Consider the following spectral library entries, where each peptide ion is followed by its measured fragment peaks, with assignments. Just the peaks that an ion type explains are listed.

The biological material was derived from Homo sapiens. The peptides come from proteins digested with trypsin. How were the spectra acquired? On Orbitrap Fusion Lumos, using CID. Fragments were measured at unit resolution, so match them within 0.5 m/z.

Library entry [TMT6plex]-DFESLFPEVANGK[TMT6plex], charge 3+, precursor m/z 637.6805
376.3 114 [y1] | 433.4 306 [y2] | 434.3 27 [y2 13C] | 464.4 52 [a2] | 472.4 619 [y7(2+)] |
484.9 113 [b6(2+)] | 530.3 116 [y3-17] | 533.4 35 [b7(2+)] | 546.0 89 [y8(2+)] | 547.4 475 [y3] |
548.4 37 [y3 13C] | 598.0 96 [b8(2+)] | 600.4 25 [y4-18] | 601.4 146 [y4-17] | 618.4 304 [y4] |
619.5 63 [y4 13C] | 621.4 40 [b3] | 647.5 358 [b9(2+)] | 683.0 695 [b10(2+)] | 690.3 26 [b4-18] |
700.5 23 [y5-17] | 708.5 26 [b4] | 717.5 75 [y5] | 740.1 65 [b11(2+)] | 768.6 193 [b12(2+)] |
803.5 26 [b5-18] | 821.5 282 [b5] | 822.5 34 [b5 13C] | 846.5 25 [y6] | 925.5 22 [y7-18] |
926.6 90 [y7-17] | 943.6 99 [y7] | 968.6 1000 [b6] | 969.5 173 [b6 13C] | 1194.7 72 [b8]
Confidence in the match: secure, 99%